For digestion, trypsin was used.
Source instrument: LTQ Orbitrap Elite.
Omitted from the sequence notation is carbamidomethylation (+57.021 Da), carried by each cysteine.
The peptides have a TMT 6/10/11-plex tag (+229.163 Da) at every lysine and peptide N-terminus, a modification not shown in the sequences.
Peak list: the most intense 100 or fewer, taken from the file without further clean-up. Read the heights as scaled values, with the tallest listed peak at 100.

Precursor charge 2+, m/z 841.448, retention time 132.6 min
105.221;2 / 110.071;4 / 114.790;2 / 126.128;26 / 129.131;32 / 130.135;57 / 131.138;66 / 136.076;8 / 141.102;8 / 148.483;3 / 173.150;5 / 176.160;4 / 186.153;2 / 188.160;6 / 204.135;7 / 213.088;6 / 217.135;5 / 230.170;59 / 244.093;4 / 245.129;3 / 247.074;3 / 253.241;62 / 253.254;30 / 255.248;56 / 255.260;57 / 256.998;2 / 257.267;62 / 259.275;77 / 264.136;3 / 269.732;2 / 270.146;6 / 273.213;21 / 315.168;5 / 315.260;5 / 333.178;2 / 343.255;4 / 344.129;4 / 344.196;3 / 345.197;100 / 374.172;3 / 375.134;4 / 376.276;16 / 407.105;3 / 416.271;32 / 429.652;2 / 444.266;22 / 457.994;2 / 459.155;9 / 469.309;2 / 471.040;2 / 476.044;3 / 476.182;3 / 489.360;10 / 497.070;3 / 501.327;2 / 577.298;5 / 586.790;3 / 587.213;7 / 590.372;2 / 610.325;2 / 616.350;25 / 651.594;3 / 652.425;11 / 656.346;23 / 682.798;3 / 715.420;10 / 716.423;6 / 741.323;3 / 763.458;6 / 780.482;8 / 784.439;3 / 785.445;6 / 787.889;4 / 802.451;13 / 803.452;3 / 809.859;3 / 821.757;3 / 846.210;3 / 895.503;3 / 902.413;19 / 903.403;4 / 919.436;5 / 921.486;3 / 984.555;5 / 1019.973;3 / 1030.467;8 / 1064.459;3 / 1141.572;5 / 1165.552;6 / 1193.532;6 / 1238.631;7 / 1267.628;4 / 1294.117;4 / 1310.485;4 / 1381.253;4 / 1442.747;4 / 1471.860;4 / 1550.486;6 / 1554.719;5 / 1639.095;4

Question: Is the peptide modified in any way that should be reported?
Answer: No.

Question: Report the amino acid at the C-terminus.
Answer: Lysine, i.e. K.

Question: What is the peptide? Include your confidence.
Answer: {"DVPDMDQYLK": "confident"}

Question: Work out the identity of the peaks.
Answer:
m/z 126.128: reporter ion
m/z 129.131: reporter ion
m/z 130.135: reporter ion
m/z 131.138: reporter ion
m/z 136.076: imm(Y)
m/z 230.170: whole tag
m/z 344.129: internal PDM
m/z 345.197: b1+
m/z 375.134: internal MDQ
m/z 376.276: y1+
m/z 416.271: a2+
m/z 444.266: b2+
m/z 459.155: internal PDMD
m/z 489.360: y2+
m/z 587.213: internal PDMDQ
m/z 652.425: y3+
m/z 656.346: b4+
m/z 763.458: y4-NH3+
m/z 780.482: y4+
m/z 895.503: y5+
m/z 902.413: b6+
m/z 1030.467: b7+
m/z 1141.572: y7+
m/z 1193.532: b8+
m/z 1238.631: y8+

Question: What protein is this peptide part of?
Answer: Terpene utilization protein AtuA (MGAL_10B037322, A0A8B6C4B4), residues 397 to 406.